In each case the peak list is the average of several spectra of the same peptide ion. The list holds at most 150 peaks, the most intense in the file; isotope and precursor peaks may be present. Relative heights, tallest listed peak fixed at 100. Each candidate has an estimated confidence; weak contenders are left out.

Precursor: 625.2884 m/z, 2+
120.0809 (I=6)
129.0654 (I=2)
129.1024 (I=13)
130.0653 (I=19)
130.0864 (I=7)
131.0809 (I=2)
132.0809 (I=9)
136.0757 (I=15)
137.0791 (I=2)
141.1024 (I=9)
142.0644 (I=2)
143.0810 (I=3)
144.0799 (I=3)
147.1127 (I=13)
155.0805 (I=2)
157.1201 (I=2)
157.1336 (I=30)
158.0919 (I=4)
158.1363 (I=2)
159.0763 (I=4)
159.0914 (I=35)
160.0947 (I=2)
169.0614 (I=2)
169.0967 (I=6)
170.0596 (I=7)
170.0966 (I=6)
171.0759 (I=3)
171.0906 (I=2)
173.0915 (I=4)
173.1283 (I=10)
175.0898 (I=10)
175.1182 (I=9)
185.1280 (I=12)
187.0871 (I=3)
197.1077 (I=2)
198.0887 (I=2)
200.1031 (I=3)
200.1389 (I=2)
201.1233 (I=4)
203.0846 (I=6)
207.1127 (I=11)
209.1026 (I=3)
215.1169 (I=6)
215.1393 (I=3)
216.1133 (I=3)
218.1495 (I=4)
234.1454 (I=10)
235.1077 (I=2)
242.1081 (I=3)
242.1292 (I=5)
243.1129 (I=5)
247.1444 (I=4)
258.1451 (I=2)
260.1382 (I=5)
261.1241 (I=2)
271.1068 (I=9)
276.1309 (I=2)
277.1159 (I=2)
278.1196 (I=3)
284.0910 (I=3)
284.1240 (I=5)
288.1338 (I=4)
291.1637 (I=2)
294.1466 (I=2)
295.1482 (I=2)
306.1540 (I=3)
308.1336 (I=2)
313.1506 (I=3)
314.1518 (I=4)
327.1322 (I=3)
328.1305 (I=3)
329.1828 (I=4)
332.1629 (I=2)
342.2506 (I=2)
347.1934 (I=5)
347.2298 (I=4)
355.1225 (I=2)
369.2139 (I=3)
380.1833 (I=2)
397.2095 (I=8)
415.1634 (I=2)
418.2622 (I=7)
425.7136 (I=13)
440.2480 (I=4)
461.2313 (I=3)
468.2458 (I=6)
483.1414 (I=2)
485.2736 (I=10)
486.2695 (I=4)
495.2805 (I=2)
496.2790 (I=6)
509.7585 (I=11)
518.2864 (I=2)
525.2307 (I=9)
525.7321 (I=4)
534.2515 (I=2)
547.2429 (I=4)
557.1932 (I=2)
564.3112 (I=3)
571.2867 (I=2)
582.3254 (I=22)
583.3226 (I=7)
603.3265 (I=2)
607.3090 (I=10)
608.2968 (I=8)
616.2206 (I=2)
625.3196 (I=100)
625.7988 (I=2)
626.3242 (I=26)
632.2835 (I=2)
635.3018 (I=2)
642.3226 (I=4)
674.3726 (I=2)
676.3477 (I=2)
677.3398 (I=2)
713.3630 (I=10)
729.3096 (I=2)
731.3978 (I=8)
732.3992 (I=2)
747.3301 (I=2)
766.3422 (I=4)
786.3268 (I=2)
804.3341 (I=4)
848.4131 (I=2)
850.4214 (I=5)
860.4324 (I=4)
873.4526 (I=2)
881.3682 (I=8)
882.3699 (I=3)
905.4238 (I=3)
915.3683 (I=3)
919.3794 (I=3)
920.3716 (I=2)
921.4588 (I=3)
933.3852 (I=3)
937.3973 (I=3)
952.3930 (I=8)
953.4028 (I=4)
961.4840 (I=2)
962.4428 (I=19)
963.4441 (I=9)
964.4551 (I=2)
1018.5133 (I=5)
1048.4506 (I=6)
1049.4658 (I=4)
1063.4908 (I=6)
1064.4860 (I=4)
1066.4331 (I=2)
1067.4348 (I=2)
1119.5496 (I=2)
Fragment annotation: 129.10 (y1-H2O), 130.09 (y1-NH3), 147.11 (y1), 159.09 (imm. W), 160.09 (imm. W 13C), 234.15 (y2), 260.14 (a2), 288.13 (b2), 347.23 (y3), 418.26 (y4), 676.35 (y6), 677.34 (y6 13C), 905.42 (y9), 962.44 (y10), 963.44 (y10 13C), 964.46 (y10 13C2), 1063.49 (y11), 1064.49 (y11 13C)
Peptide candidates:
1. WTGGGDEEALSK - very strong
Intensity explained: 17%
Cleavages seen: 8 of 11
Order taken from the database: G4-D6

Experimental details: Species: Escherichia coli. Fragmentation by HCD.